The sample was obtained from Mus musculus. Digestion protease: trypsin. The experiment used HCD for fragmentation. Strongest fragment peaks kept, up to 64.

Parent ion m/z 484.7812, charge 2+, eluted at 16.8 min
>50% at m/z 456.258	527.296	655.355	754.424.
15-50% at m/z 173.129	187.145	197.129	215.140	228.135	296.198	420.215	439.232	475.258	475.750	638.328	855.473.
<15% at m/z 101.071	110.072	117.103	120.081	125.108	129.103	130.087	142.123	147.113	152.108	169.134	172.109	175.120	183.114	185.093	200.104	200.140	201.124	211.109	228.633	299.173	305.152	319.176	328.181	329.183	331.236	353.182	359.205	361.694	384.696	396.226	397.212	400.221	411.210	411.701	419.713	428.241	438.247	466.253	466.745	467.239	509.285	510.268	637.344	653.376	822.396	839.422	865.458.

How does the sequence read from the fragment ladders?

Taking the precursor at m/z 484.7812 with its charge of 2+, we get a neutral mass of 967.548 Da.

Start at 19.018 (water plus a proton) and follow the y series from the C-terminus:
y1 175.120: +156.102 = R
y3 359.205: +184.085 = a mass that would fit P + S
y4 456.258: +97.053 = P
y5 527.296: +71.038 = A
y6 655.355: +128.059 = Q
y7 754.424: +99.069 = V
y8 855.473: +101.049 = T
Gap from the last y ion to MH+: 113.08 = L/I

The steps fix LTVQAP<gap 184.085>R, where a mass stands for residues that they leave open. Mass does not tell L from I, so L stands for either.

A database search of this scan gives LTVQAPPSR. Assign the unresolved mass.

184.085: PS, 184.085 by calculation
Whole peptide: calculated 967.545 Da, measured 967.548.

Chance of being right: 99%
Peak annotations:
  456.258 y_4
  527.296 y_5
  655.355 y_6
  754.424 y_7
  187.145 a_2
  215.140 b_2
  197.129 b_2-H2O
  228.135 VQ internal
  638.328 y_6-NH3
  296.198 b_3-H2O
  173.129 TV-CO internal
  439.232 y_4-NH3
  855.473 y_8
  101.071 imm. Q
  319.176 y_6-H2O^2
  228.633 y_4^2
  175.120 y_1
  201.124 TV internal
  359.205 y_3
  299.173 VQA internal
  637.344 y_6-H2O
  200.104 QA internal
  396.226 VQAP internal
  329.183 TVQ internal
  438.247 y_4-H2O
  328.181 y_6^2
  172.109 QA-CO internal
  510.268 y_5-NH3
  200.140 VQ-CO internal
  400.221 TVQA internal
  185.093 PS internal
  183.114 TV-H2O internal
  353.182 APPS internal
  509.285 y_5-H2O
  428.241 y_8^2